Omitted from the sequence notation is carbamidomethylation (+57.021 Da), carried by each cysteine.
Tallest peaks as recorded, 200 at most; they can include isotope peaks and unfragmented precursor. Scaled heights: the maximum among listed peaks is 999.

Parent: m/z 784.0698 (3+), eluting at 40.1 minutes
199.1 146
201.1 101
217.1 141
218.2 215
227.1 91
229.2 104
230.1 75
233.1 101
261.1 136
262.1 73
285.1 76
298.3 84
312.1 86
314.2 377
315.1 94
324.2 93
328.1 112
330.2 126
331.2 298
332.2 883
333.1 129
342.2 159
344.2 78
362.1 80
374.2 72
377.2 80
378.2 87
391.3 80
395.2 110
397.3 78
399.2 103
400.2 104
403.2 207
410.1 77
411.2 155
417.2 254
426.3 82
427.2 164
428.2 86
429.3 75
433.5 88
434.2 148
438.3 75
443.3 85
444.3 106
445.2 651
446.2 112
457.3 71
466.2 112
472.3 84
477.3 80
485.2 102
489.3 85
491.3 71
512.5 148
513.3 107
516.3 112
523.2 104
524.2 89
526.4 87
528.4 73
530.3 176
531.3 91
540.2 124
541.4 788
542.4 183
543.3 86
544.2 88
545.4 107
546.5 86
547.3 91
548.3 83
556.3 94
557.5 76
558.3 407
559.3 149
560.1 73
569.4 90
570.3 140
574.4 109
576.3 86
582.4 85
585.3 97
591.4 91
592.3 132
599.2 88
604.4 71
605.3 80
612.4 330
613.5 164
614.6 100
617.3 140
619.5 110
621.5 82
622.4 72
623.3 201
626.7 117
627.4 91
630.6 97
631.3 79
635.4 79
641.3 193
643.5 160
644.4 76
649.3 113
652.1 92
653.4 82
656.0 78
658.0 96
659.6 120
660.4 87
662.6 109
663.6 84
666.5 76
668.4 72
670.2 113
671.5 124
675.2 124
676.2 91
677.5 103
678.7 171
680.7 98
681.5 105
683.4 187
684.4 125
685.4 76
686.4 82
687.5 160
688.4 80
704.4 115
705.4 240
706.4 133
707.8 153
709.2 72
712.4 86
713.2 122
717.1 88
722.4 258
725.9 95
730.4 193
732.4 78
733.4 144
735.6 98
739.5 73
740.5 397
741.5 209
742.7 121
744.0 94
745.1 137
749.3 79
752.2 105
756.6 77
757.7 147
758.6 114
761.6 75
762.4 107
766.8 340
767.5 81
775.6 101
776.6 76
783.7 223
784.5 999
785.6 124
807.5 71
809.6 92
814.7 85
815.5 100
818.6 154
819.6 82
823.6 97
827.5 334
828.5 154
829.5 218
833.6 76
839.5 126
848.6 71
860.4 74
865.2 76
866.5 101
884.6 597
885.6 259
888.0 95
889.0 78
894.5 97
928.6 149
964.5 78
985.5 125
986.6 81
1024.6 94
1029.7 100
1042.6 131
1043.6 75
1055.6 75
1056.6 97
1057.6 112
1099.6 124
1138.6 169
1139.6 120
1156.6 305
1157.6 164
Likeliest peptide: DTDLLFLTAGM(ox)GGGTGSGAAPIIAK (firm, 99%)
Chemical formula: C102H168N26O35S | Mass error: -0.4 ppm | Bonds covered: 19 of 24 | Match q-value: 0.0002
Interpreted peaks: b3+ (332.2) | y5+ (541.4) | b4+ (445.2) | y10+ (884.6) | b5+ (558.3) | y8+ (740.5) | b3-H2O+ or y3-NH3+ (314.2) | y18++ (766.8) | y9+ (827.5) | y6+ (612.4) | y14+ (1156.6) | y3+ (331.2) | y10+ isotope (885.6) | b6+ (705.4) | y2+ (218.2) | y8+ isotope (741.5) | y7+ (683.4) | y5+ isotope (542.4) | y6+ isotope (613.5) | y14+ isotope (1157.6) | y9+ isotope (828.5) | b5+ isotope (559.3) | b2+ (217.1) | b6+ isotope (706.4) | y12+ (1042.6) | y11+ (985.5) | y13+ (1099.6) | b4+ isotope (446.2) | y4+ (444.3) | y11+ isotope (986.6) | y12+ isotope (1043.6)

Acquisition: Sample details: organism: enrichment culture (Acetobacterium wieringae and Comamonas sp.); material: cells; medium: H2/bicarbonate minimal medium; treatment: isoprene; time: 10 days. The peptides result from digestion with trypsin. The instrument in this experiment was Orbitrap Fusion Lumos; ions were fragmented by HCD. Low-resolution MS/MS; allow 0.5 m/z on fragment masses.